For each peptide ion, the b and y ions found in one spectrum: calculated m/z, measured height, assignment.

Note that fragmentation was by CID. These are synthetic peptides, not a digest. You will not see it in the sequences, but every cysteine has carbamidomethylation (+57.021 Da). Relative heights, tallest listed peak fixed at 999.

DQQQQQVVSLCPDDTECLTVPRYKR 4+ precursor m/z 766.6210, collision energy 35
500.210  32 b4, 513.265  79 y12³⁺, 628.269  48 b5, 674.996  48 y16³⁺,
704.007  159 y17³⁺, 711.880  32 y11²⁺, 737.030  111 y18³⁺, 756.327  32 b6,
826.907  48 y13²⁺, 855.396  159 b7, 875.433  967 y14²⁺, 898.111  48 y22³⁺,
940.797  95 y23³⁺, 954.464  159 b8, 955.448  999 y15²⁺, 1011.990  159 y16²⁺,
1041.496  48 b9, 1055.506  428 y17²⁺, 1105.041  143 y18²⁺, 1154.580  48 b10,
1314.611  32 b11

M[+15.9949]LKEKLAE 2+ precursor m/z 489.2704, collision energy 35
148.060  122 y1, 219.098  317 y2, 261.127  122 b2, 332.182  49 y3,
359.211  122 y6²⁺, 380.225  97 b6²⁺, 389.222  73 b3, 415.744  999 b7²⁺,
460.277  97 y4, 518.264  73 b4, 589.319  341 y5, 646.359  146 b5,
717.414  414 y6, 759.443  317 b6, 830.480  195 b7

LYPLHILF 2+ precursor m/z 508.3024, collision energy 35
166.086  50 y1, 277.155  350 b2, 279.170  20 y2, 370.229  280 y6²⁺,
425.763  80 b7²⁺, 451.760  20 y7²⁺, 737.434  20 b6, 739.450  999 y6,
850.519  130 b7

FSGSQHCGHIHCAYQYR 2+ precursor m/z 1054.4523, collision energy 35
338.182  30 y2, 466.241  70 y3, 624.770  10 b11²⁺, 629.304  140 y4,
644.279  150 b6, 700.341  200 y5, 704.785  10 b12²⁺, 732.817  70 y11²⁺,
740.304  20 b13²⁺, 801.346  380 y12²⁺, 804.309  130 b7, 821.836  70 b14²⁺,
860.372  470 y6, 861.331  340 b8, 865.375  40 y13²⁺, 885.865  80 b15²⁺,
908.891  80 y14²⁺, 937.402  350 y15²⁺, 967.396  70 b16²⁺, 980.918  130 y16²⁺,
997.431  999 y7, 998.390  879 b9, 1110.515  320 y8, 1111.474  649 b10,
1247.574  210 y9, 1248.533  400 b11, 1304.595  400 y10, 1408.563  80 b12,
1464.626  300 y11, 1479.600  80 b13, 1601.685  80 y12, 1642.664  70 b14,
1770.722  60 b15, 1933.786  40 b16

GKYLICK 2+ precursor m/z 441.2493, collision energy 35
147.113  20 y1, 186.124  230 b2, 307.143  130 y2, 349.187  100 b3,
412.739  80 y6²⁺, 420.228  190 y3, 462.271  80 b4, 533.312  300 y4,
575.355  60 b5, 696.375  999 y5, 735.386  60 b6

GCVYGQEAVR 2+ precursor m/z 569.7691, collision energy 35
175.119  50 y1, 218.059  170 b2, 274.187  70 y2, 317.128  250 b3,
345.224  70 y3, 461.243  100 y8²⁺, 474.267  120 y4, 480.191  160 b4,
537.213  60 b5, 541.258  30 y9²⁺, 602.326  90 y5, 659.347  539 y6,
665.271  50 b6, 794.314  40 b7, 822.410  999 y7, 865.351  60 b8,
921.479  350 y8, 964.419  140 b9

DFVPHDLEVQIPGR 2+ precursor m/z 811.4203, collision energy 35
263.103  20 b2, 329.193  110 y3, 442.277  30 y4, 570.336  50 y5,
582.312  70 y10²⁺, 596.283  10 b5, 630.838  999 y11²⁺, 669.404  60 y6,
680.373  70 y12²⁺, 711.310  20 b6, 753.907  90 y13²⁺, 798.447  50 y7,
824.394  20 b7, 911.531  70 y8, 953.436  30 b8, 1026.558  110 y9,
1052.505  30 b9, 1163.617  30 y10, 1180.563  30 b10, 1260.670  170 y11,
1293.647  120 b11

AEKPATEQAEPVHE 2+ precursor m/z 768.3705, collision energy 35
285.119  130 y2, 329.182  10 b3, 384.188  10 y3, 426.235  20 b4,
481.241  350 y4, 497.272  40 b5, 598.320  70 b6, 604.283  60 y11²⁺,
610.283  20 y5, 626.314  130 b12²⁺, 668.331  699 y12²⁺, 681.320  150 y6,
694.844  480 b13²⁺, 727.362  170 b7, 732.852  140 y13²⁺, 809.379  40 y7,
855.421  90 b8, 926.458  60 b9, 938.421  110 y8, 1039.469  110 y9,
1055.500  260 b10, 1110.506  20 y10, 1152.553  20 b11, 1207.559  999 y11,
1251.622  210 b12

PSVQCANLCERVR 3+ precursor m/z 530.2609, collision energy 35
185.092  50 b2, 215.648  20 y3²⁺, 284.160  20 b3, 360.185  10 y5²⁺,
412.219  30 b4, 416.727  10 y6²⁺, 430.288  30 y3, 473.748  40 y7²⁺,
509.267  80 y8²⁺, 572.250  10 b5, 589.282  360 y9²⁺, 653.311  639 y10²⁺,
658.298  30 b11²⁺, 702.845  889 y11²⁺, 707.832  30 b12²⁺, 746.361  999 y12²⁺